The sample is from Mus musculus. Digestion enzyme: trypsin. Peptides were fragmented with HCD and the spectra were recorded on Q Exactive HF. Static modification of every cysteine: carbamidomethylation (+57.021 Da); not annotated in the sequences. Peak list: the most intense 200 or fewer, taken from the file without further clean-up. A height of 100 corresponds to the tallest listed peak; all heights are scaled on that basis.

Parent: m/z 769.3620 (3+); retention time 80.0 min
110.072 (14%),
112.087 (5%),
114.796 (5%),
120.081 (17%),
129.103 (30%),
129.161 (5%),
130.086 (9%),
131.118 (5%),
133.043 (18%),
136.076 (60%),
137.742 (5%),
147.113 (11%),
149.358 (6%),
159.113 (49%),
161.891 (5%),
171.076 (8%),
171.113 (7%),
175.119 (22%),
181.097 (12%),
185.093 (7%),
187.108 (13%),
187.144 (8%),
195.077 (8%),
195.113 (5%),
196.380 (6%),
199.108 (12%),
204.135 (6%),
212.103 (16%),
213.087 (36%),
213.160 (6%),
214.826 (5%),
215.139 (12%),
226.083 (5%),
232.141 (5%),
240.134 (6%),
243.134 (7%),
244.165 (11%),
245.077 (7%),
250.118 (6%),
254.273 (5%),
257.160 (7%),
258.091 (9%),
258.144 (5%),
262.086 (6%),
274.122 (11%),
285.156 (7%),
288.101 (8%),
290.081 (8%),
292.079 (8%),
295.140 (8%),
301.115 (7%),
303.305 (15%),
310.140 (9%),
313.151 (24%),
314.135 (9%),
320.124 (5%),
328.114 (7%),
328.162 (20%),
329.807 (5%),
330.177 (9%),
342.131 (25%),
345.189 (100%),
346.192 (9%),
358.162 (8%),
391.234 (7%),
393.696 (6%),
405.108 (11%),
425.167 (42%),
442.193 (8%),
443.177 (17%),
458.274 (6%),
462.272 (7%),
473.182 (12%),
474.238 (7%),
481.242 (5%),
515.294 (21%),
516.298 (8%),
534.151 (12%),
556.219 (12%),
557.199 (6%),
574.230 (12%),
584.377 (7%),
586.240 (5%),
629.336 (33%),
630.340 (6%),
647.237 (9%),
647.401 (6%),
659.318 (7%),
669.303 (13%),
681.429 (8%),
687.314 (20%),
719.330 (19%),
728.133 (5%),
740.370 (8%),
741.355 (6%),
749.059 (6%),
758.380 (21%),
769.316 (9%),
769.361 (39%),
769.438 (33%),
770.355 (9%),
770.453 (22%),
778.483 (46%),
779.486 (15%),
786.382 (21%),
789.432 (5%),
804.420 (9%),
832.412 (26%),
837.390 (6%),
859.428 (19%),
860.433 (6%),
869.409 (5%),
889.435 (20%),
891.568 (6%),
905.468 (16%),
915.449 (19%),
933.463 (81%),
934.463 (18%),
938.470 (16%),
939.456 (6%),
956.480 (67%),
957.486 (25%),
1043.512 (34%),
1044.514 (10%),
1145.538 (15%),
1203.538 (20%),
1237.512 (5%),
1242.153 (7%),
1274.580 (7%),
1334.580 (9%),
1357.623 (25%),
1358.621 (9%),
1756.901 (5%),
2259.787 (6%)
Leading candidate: SVPNTCTLVMCSPTENGLP(+15.99)GR
Match confidence: medium
Identified fragments:
| m/z | ion |
|---|---|
| 112.087 | imm R-NH3 |
| 133.043 | imm C(cam) |
| 159.113 | a2 |
| 175.119 | y1 |
| 187.108 | b2 |
| 232.141 | y2 |
| 285.156 | NGL internal |
| 295.140 | PNT-H2O internal |
| 301.115 | ENG internal |
| 313.151 | PNT internal |
| 328.162 | y3-NH3 |
| 345.189 | y3 |
| 346.192 | y3 iso1 |
| 442.193 | PTEN internal |
| 458.274 | y4 |
| 473.182 | PNTC internal |
| 474.238 | CTLV internal |
| 481.242 | b5-H2O |
| 515.294 | y5 |
| 516.298 | y5 iso1 |
| 574.230 | PNTCT internal |
| 629.336 | y6 |
| 630.340 | y6 iso1 |
| 687.314 | PNTCTL internal |
| 740.370 | y7-H2O |
| 741.355 | y7-NH3 |
| 758.380 | y7 |
| 769.361 | parent^3+ |
| 859.428 | y8 |
| 860.433 | y8 iso1 |
| 938.470 | y9-H2O |
| 939.456 | y9-NH3 |
| 956.480 | y9 |
| 957.486 | y9 iso1 |
| 1043.512 | y10 |
| 1044.514 | y10 iso1 |
| 1203.538 | y11 |
| 1334.580 | y12 |